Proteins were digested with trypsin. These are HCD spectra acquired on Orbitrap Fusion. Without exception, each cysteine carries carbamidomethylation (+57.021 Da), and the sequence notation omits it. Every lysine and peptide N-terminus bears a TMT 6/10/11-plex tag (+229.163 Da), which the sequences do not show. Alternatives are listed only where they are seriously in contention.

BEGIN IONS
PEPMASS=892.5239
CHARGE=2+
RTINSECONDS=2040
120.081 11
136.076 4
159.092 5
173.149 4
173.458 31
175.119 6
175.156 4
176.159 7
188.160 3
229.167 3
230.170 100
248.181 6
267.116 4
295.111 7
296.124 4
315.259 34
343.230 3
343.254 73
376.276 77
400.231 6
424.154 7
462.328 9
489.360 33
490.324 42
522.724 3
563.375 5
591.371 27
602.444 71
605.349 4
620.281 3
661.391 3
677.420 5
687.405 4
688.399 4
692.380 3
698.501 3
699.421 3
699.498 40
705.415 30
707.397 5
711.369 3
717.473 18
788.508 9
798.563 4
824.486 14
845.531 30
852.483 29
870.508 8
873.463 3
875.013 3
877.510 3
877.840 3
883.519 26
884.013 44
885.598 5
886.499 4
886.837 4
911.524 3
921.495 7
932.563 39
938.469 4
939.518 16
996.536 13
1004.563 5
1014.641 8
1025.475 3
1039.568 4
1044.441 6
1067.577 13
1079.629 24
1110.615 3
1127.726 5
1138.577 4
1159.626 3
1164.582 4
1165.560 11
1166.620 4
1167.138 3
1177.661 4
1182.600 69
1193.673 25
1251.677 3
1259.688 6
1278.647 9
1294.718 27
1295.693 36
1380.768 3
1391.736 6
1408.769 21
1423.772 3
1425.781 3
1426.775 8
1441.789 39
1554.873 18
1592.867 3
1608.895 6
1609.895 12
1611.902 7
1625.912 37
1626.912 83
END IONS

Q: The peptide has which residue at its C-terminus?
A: K (lysine).

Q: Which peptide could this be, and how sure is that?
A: LFTNFSGADLLK
Certainty: near certain, 99%
Other contenders: -

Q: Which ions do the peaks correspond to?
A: whole tag (230.170), y1 (376.276), b1 (343.254), y3 (602.444), b9 (1182.600), p-NH3++ (884.013), b2 (490.324), y11 (1441.789), y7 (932.563), b10 (1295.693), a1 (315.259), y2 (489.360), b4 (705.415), y6 (845.531), b5 (852.483), y10 (1294.718), b3 (591.371), p-H2O++ (883.519), y9 (1193.673), y8 (1079.629), b11 (1408.769), y4 (717.473), b6 (939.518), a5 (824.486), b8 (1067.577), b7 (996.536), imm F (120.081), y5 (788.508), b10-NH3 (1278.647), a2 (462.328), b11-NH3 (1391.736), a4 (677.420), a3 (563.375), b4-H2O (687.405), b9-H2O (1164.582), a6 (911.524), a11 (1380.768), y11-H2O (1423.772)

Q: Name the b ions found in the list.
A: b1, b2, b3, b4, b5, b6, b7, b8, b9, b10 and b11.